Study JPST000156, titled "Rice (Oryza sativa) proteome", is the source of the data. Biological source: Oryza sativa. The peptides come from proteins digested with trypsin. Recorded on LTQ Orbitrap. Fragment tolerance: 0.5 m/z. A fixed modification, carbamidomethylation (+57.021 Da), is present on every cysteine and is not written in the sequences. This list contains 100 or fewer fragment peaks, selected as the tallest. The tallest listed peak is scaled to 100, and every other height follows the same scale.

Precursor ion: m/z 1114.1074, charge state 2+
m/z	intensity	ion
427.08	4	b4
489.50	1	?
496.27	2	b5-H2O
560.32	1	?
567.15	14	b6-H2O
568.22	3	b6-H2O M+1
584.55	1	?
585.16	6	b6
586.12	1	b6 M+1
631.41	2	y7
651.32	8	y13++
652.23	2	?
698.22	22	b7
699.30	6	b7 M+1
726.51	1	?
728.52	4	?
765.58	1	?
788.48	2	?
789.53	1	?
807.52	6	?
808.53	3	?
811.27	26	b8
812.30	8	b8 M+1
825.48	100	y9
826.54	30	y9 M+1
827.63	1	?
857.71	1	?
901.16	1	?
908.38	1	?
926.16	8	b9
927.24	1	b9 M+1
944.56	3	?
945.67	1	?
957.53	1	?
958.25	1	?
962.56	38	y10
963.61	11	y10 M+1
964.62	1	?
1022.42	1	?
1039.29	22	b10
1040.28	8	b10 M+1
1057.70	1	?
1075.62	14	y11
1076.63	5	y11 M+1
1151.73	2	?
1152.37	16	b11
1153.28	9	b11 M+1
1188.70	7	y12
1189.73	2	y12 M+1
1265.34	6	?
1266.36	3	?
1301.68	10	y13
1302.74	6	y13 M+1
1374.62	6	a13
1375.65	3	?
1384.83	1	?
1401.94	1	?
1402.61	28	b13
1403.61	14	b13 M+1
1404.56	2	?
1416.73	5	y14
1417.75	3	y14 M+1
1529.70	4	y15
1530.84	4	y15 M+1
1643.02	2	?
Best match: (ac)-AAEISALLDLLLHPPAAAAGDR
Certainty: near certain
Other candidates: n/a
Mods: acetylation on the N-terminus; Molecular formula: C99H163N27O31; Calculated mass: 2226.2008 Da; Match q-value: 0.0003; Protein's organism: Oryza sativa; Observed mass: 2226.200 Da